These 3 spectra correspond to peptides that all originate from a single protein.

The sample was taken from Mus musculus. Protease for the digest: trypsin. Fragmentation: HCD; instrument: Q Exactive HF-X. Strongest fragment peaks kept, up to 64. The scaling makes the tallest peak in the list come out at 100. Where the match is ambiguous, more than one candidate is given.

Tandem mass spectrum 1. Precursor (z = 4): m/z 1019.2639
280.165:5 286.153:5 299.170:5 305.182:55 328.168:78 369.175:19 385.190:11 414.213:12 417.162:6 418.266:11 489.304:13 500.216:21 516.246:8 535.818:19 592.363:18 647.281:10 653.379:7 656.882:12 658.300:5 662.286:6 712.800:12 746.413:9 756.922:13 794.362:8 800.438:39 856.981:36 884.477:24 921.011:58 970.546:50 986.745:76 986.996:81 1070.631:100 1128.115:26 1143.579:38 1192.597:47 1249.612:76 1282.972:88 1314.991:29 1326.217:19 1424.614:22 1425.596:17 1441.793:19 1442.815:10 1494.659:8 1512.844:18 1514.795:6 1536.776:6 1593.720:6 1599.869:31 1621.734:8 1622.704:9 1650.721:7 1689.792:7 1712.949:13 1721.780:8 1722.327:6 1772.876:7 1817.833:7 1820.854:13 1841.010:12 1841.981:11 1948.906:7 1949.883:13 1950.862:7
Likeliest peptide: MPVGDFFEERDTPEGLQWVQLSAEEIPSRIQAITGK (high, 99%)
Marked peaks:
| m/z | ion |
|---|---|
| 286.153 | int ER |
| 299.170 | int GLQ |
| 305.182 | y3 |
| 328.168 | b3 |
| 369.175 | int PVGD |
| 385.190 | b4 |
| 414.213 | int QWV |
| 417.162 | int SAEE |
| 418.266 | y4 |
| 489.304 | y5 |
| 500.216 | b5 |
| 516.246 | int PVGDF |
| 535.818 | y10++ |
| 592.363 | y11++ |
| 647.281 | b6 |
| 656.882 | y12++ |
| 662.286 | b11++ |
| 756.922 | y14++ |
| 794.362 | b7 |
| 800.438 | y15++ |
| 856.981 | y16++ |
| 921.011 | y17++ |
| 970.546 | y18++ |
| 1070.631 | y10 |
| 1249.612 | y33+++ |
| 1314.991 | y35+++ |
| 1424.614 | b12 |
| 1441.793 | y13 |
| 1512.844 | y14 |
| 1599.869 | y15 |
| 1622.704 | a14 |
| 1650.721 | b14 |
| 1712.949 | y16 |
| 1841.010 | y17 |

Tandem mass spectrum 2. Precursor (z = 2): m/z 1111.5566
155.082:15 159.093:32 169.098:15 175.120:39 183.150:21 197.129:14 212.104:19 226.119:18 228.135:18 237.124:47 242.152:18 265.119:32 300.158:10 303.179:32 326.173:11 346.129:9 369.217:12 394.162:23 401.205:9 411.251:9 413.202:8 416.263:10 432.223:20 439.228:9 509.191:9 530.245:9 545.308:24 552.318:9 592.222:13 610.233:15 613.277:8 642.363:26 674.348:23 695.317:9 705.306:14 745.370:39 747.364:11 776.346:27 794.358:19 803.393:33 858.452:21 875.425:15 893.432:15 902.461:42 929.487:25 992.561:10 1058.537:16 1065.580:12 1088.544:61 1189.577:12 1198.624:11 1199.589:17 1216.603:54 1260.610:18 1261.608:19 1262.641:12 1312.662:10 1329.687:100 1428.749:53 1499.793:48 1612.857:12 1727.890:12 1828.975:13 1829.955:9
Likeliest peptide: TYETDLAVLQWVEELEQR (high, 99%)
Marked peaks:
| m/z | ion |
|---|---|
| 159.093 | imm. W |
| 175.120 | y1 |
| 237.124 | a2 |
| 242.152 | int LQ |
| 265.119 | b2 |
| 300.158 | int DLA |
| 303.179 | y2 |
| 394.162 | b3 |
| 401.205 | int TDLA |
| 432.223 | y3 |
| 509.191 | int YETD |
| 545.308 | y4 |
| 592.222 | b5-H2O |
| 610.233 | b5 |
| 674.348 | y5 |
| 705.306 | b6-H2O |
| 776.346 | b7-H2O |
| 794.358 | b7 |
| 803.393 | y6 |
| 875.425 | b8-H2O |
| 893.432 | b8 |
| 902.461 | y7 |
| 1088.544 | y8 |
| 1199.589 | y9-NH3 |
| 1216.603 | y9 |
| 1312.662 | y10-NH3 |
| 1329.687 | y10 |
| 1428.749 | y11 |
| 1499.793 | y12 |
| 1612.857 | y13 |
| 1727.890 | y14 |
| 1828.975 | y15 |

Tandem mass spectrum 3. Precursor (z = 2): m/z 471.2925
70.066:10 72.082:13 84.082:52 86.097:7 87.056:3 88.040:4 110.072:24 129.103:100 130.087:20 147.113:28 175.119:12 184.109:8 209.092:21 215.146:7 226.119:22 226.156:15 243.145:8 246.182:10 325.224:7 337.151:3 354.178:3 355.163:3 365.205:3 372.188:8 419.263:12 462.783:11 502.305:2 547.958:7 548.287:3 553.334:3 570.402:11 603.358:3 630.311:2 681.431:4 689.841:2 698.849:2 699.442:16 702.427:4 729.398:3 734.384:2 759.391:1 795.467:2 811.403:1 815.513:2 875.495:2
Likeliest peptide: NKEVPKVK (fairly high, 95%)
Marked peaks:
| m/z | ion |
|---|---|
| 70.066 | imm. P |
| 72.082 | imm. V |
| 84.082 | imm. K-NH3 |
| 87.056 | a1 |
| 129.103 | y1-H2O |
| 130.087 | y1-NH3 |
| 147.113 | y1 |
| 226.119 | b2-NH3 |
| 243.145 | b2 |
| 246.182 | y2 |
| 325.224 | int VPK |
| 354.178 | b3-H2O |
| 355.163 | b3-NH3 |
| 372.188 | b3 |
| 462.783 | precursor-NH3++ |
| 570.402 | y5 |
| 681.431 | y6-H2O |
| 699.442 | y6 |
| 795.467 | b7 |

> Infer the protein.
Bromodomain adjacent to zinc finger domain protein 2A (Baz2a, Q91YE5).